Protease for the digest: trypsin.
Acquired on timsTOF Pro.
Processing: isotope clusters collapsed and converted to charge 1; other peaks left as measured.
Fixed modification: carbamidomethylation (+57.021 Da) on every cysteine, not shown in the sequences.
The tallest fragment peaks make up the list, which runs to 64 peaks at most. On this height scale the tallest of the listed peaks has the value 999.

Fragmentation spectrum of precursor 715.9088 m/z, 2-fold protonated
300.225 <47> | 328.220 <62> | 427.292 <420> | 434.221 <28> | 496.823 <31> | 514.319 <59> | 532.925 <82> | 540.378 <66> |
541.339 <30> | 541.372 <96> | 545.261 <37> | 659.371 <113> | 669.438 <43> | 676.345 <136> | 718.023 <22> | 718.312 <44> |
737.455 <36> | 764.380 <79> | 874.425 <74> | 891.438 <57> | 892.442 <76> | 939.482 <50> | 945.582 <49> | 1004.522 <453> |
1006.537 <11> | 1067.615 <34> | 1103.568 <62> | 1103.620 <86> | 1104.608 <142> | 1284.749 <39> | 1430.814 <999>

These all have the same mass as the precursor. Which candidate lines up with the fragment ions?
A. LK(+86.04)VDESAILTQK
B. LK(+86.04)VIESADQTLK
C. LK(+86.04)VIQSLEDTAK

LK(+86.04)VIQSLEDTAK (C).

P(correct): 90%
Peak annotations:
ion	m/z
y(9)	1004.522
b(3)	427.292
y(6)	676.345
y(11)²⁺	659.371
y(8)-NH3	874.425
b(4)	540.378
b(2)	328.220
y(8)	891.438
a(2)	300.225
y(5)-H2O	545.261
b(6)-H2O	737.455
y(4)	434.221